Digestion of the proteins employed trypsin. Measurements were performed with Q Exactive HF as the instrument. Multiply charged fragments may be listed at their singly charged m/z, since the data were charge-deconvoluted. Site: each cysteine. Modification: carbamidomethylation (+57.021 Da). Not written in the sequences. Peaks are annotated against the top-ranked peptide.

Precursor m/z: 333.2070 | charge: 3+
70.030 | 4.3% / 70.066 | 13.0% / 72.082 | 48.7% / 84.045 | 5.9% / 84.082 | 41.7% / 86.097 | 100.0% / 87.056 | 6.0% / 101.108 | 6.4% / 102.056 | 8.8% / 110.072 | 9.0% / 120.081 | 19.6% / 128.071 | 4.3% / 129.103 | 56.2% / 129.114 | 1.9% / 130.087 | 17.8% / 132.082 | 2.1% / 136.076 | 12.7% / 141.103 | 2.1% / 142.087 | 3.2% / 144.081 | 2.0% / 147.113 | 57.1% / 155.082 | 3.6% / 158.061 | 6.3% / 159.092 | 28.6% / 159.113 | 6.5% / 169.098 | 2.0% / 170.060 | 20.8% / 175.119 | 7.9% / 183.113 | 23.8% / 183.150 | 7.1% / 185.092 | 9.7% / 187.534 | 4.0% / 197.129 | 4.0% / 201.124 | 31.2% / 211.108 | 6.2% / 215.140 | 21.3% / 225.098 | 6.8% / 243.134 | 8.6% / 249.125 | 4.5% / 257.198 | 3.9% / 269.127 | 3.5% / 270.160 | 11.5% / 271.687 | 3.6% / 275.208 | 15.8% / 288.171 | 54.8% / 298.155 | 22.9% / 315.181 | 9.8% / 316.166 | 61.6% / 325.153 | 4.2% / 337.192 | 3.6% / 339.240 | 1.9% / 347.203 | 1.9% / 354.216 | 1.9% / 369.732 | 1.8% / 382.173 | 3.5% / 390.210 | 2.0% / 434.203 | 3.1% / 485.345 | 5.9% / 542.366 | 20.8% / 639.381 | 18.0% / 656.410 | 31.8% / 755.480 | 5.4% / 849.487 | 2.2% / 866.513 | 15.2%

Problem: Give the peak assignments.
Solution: y1 at 147.113, y2 at 275.208, y4 at 485.345, y5 at 542.366, y5²⁺ at 271.687, y6 at 656.410, y7 at 755.480, b2 at 243.134, y1-H2O at 129.103, y1-NH3 at 130.087, y2-H2O at 257.198, y6-NH3 at 639.381, y7-NH3²⁺ at 369.732, y8-H2O at 866.513, a2 at 215.140, int GP at 155.082, int NGP at 269.127, int PIK at 339.240, imm(P) at 70.066, imm(V) at 72.082, imm(E-H2O) at 84.045, imm(K-NH3) at 84.082, imm(L/I) at 86.097, imm(N) at 87.056, imm(K) at 101.108, imm(E) at 102.056

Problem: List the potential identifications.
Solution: LEVNGPIKK
Posterior probability: 99%

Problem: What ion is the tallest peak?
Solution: Peak at m/z 86.097, assigned imm(L/I): the immonium ion of leucine or isoleucine.

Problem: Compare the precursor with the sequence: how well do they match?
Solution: The error is +2.4 ppm relative to the theoretical m/z of 333.2062.

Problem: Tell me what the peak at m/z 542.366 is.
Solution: Identity of m/z 542.366: y5 - the last 5 residues (GPIKK), charge 1+.